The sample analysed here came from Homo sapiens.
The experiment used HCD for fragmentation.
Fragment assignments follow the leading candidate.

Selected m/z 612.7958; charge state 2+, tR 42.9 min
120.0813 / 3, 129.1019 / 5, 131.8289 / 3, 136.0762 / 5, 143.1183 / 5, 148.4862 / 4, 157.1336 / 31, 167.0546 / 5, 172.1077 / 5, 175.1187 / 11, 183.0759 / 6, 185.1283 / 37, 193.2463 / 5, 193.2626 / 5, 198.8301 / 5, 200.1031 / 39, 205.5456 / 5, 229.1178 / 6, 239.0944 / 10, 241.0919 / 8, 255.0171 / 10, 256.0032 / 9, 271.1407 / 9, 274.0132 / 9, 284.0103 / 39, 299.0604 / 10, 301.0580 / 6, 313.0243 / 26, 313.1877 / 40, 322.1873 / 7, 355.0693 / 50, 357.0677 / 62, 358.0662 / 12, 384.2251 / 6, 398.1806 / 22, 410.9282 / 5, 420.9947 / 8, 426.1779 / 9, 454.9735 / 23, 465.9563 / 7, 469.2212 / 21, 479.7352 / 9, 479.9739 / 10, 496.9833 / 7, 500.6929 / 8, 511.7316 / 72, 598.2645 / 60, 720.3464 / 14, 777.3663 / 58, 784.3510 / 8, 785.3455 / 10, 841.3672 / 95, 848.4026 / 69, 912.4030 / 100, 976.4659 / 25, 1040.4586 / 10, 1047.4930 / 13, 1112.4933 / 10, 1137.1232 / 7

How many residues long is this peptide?
Peptide length = 10 residues.

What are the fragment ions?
{"y1": 175.1187, "y2": 322.1873, "y3": 469.2212, "y4": 598.2645, "y5": 784.3510, "y6": 841.3672, "y7": 912.4030, "y8": 1040.4586, "b2": 185.1283, "b3": 313.1877, "b4": 384.2251, "y5-CH4SO": 720.3464, "y6-CH4SO": 777.3663, "y7-CH4SO": 848.4026, "y8-CH4SO": 976.4659, "y8-H2O²⁺": 511.7316, "y9-CH4SO": 1047.4930, "a2": 157.1336, "int(AQ-CO)": 172.1077, "int(AQ)": 200.1031, "int(AQA)": 271.1407, "immonium F": 120.0813}

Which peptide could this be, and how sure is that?
1. IAQAGWEM[Oxidation]FR [99%]

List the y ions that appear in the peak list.
y1, y2, y3, y4, y5, y6, y7 and y8.

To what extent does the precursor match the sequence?
Calculation gives m/z 612.7951, hence an error of +1.1 ppm.